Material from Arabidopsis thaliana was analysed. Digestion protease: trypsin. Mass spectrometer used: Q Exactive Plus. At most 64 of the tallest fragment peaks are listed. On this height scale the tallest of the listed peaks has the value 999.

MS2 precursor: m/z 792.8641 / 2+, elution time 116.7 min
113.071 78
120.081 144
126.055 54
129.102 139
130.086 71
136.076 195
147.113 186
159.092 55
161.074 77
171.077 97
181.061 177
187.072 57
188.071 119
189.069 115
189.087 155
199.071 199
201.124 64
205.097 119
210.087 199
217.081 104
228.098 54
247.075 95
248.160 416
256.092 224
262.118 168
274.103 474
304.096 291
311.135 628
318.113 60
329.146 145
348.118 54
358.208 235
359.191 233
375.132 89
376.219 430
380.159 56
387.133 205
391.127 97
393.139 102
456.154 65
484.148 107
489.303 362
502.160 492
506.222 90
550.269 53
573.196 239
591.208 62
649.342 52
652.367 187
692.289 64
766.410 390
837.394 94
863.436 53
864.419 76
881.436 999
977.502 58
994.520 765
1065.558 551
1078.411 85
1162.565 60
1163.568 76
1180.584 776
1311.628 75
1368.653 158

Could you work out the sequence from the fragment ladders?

The precursor at m/z 792.8641, charge 2+, has a neutral mass of 1583.714 Da.

Stepping through the y ions from the C-terminus, beginning from water plus a proton (19.018):
y1 147.113: +128.095 = K
y2 248.160: +101.047 = T
y3 376.219: +128.059 = Q
y4 489.303: +113.084 = L/I
y5 652.367: +163.064 = Y
y6 766.410: +114.043 = N
y7 881.436: +115.026 = D
y8 994.520: +113.084 = L/I
y9 1065.558: +71.038 = A
y10 1180.584: +115.026 = D
y11 1311.628: +131.044 = M
y12 1368.653: +57.025 = G
Last y ion to whole peptide (MH+): 216.07 = a gap that may be D + T, or E + S (this step gives no order)

The b ladder begins at 1.007 (a proton) and is read from the N-terminus:
b2 217.081: +216.074 = a gap that may be C + L/I, or D + T, or E + S (this step gives no order)
b3 274.103: +57.022 = G
b? 591.208: +317.105 = a gap that may be M + W (this step gives no order)

Result: [216.074]GMDALDNYLQTK, incomplete where a mass is shown. L stands for leucine or isoleucine, which have the same mass.

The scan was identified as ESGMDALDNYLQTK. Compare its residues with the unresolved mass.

216.074 Da is ES, whose residues add up to 216.075.
Peptide mass: 1583.714 Da (calculated).

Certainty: 99%
Explained peaks:
- 129.10: y1-H2O
- 130.09: y1-NH3
- 136.08: immonium Y
- 147.11: y1
- 161.07: int GM-CO
- 187.07: int DA
- 189.07: int GM
- 189.09: a2
- 199.07: b2-H2O
- 217.08: b2
- 247.08: int MD
- 248.16: y2
- 256.09: b3-H2O
- 274.10: b3
- 304.10: int GMD
- 318.11: int MDA
- 358.21: y3-H2O
- 359.19: y3-NH3
- 375.13: int GMDA
- 376.22: y3
- 387.13: b4-H2O
- 391.13: int SGMD
- 393.14: int DNY
- 489.30: y4
- 502.16: b5-H2O
- 506.22: int LDNY
- 573.20: b6-H2O
- 591.21: b6
- 652.37: y5
- 766.41: y6
- 881.44: y7
- 977.50: y8-NH3
- 994.52: y8
- 1065.56: y9
- 1078.41: b10-H2O
- 1162.57: y10-H2O
- 1163.57: y10-NH3
- 1180.58: y10
- 1311.63: y11
- 1368.65: y12